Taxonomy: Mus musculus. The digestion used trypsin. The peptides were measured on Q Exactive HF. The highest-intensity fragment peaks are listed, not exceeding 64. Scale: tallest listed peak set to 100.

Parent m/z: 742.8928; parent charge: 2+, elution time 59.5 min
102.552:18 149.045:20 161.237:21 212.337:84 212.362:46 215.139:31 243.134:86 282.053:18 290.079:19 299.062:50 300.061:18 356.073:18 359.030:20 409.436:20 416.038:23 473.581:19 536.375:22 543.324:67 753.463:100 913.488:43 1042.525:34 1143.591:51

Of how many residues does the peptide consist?
12 residues long.

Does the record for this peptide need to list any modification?
Yes. On the peptide: carbamidomethylation on C6 and acetylation on K11.

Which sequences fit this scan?
IEVTEC[Carbamidomethyl]PIPTK[Acetyl]R
Posterior probability: 99%

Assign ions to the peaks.
215.139 = a2+; 243.134 = b2+; 290.079 = EC[Carbamidomethyl] internal; 543.324 = y4+; 753.463 = y6+; 913.488 = y7+; 1042.525 = y8+; 1143.591 = y9+

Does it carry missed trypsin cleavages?
Count: 0.

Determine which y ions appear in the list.
y4, y6, y7, y8 and y9.

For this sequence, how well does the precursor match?
By calculation the m/z is 742.8925, which means an error of +0.4 ppm.

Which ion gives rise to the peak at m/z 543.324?
It is y4+ at m/z 543.324: the last 4 residues (PTKR), charge 1+.